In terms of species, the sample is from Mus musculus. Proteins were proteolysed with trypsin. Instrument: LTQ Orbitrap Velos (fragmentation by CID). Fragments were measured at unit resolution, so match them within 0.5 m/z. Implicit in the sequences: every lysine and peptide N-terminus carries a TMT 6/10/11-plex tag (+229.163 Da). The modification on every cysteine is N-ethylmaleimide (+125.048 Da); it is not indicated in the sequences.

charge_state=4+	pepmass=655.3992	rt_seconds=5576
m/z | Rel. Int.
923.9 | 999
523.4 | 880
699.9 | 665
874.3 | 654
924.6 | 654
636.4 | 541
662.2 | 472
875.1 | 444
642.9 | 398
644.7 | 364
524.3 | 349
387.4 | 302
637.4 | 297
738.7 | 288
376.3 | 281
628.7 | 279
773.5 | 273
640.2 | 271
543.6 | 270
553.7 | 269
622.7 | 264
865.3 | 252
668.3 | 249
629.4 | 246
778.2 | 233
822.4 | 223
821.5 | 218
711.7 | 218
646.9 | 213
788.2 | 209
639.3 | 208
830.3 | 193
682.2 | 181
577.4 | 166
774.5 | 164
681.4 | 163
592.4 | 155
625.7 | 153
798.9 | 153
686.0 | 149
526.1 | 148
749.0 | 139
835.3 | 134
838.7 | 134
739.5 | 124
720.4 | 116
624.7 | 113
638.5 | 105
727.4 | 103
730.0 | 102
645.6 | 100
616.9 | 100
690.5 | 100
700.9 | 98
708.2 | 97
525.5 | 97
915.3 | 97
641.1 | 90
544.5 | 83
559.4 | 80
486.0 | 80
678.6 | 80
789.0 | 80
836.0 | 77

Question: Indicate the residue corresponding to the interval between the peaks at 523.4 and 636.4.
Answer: With a residue mass of 113.1, leucine or isoleucine (L/I) matches the gap of 113.0.

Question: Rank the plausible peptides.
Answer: GVNLKDYLNVTAVHLFK
Estimated confidence: 0.99

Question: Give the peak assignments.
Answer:
y1	376.3
y4(2+)	387.4
b5(2+)	486.0
y2	523.4
y2 iso1	524.3
b6(2+)	543.6
y9(2+)	629.4
y3	636.4
y3 iso1	637.4
b8(2+)	681.4
y10(2+)	686.0
b9(2+)	738.7
y4	773.5
y4 iso1	774.5
b10(2+)	788.2
b11(2+)	838.7
b12(2+)	874.3
b13(2+)	923.9

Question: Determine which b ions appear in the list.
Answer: b5, b6, b8, b9, b10, b11, b12 and b13.

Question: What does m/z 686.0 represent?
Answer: The peak at m/z 686.0 comes from y10(2+), that is, the last 10 residues (LNVTAVHLFK), charge 2+.

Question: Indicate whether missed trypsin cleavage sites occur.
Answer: 1 found, after K5.